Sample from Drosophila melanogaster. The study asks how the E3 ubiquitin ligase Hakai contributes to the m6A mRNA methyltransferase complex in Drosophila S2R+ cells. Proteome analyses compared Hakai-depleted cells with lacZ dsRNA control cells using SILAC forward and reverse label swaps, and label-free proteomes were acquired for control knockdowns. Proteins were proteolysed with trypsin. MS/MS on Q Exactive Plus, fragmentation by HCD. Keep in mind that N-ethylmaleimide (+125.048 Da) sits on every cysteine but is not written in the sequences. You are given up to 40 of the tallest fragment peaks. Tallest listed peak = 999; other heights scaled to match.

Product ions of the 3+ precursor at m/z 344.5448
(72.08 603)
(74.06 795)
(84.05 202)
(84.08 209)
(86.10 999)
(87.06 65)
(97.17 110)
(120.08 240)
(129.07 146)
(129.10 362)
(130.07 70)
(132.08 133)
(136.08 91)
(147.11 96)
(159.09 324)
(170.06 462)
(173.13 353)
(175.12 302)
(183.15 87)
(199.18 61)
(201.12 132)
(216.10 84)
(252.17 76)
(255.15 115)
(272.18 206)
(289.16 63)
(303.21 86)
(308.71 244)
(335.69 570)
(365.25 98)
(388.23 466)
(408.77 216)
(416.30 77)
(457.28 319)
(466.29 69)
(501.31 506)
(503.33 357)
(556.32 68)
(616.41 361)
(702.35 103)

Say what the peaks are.
74.06 a(1), 84.08 imm(K-NH3), 86.10 imm(L/I), 87.06 imm(N), 173.13 internal SL-CO, 175.12 y(1), 201.12 internal SL, 216.10 b(2), 252.17 y(4)^2, 303.21 y(2), 308.71 y(5)^2, 365.25 y(6)^2, 408.77 y(7)^2, 416.30 y(3), 457.28 y(8)-NH3^2, 503.33 y(4), 616.41 y(5)

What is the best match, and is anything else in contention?
1) TNSLLSIKR: very strong

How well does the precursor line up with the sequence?
m/z calculated: 344.5451. Resulting error: -0.9 ppm.

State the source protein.
U5 small nuclear ribonucleoprotein 200 kDa helicase (Brr2, Q9VUV9), residues 2077 to 2085.

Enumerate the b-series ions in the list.
b2.

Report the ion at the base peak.
The ion observed at m/z 86.10 is imm(L/I). It represents the immonium ion of leucine or isoleucine.